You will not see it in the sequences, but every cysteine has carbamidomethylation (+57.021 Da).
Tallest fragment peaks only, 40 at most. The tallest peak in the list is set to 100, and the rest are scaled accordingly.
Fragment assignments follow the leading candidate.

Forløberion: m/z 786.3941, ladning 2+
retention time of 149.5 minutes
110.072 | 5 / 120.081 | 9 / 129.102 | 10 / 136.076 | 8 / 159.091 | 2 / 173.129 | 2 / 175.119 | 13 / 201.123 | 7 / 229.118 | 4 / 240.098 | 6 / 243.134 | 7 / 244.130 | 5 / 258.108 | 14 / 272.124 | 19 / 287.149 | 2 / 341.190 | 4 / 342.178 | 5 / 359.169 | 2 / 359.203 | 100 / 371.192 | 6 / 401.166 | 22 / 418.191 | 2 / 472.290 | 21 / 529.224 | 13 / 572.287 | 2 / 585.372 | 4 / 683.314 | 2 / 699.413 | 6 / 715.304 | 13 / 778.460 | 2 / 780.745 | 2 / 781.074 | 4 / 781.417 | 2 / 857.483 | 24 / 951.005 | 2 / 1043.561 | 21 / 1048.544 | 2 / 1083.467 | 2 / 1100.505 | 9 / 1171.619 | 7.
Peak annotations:
y_1: 175.119
y_3: 359.203
y_4: 472.290
y_5: 585.372
y_6: 699.413
y_8: 857.483
y_9: 1043.561
y_10: 1171.619
b_2: 272.124
b_3: 401.166
b_4: 529.224
b_5: 715.304
b_9: 1100.505
y_3-H2O: 341.190
y_3-NH3: 342.178
b_9-NH3: 1083.467
a_2: 244.130
int. EQ-H2O: 240.098
int. IE: 243.134
int. EQ: 258.108
int. IEQ: 371.192
immonium W: 159.091
Sequences that fit: {"(carb)-DIEQWASNLLPSR": "probable"}
Mods: carbamylation on the N-terminus; Backbone bonds with an ion: 9 of 12; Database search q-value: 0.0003; Protein match: 40S ribosomal protein S15a (NEMVEDRAFT_v1g159589, A7RJV0); Residues: 85-97; Neutral mass: 1570.774 Da

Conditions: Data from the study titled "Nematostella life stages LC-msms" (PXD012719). Organism(s): Nematostella vectensis. Digest: trypsin. How were the spectra acquired? On Q Exactive, using HCD.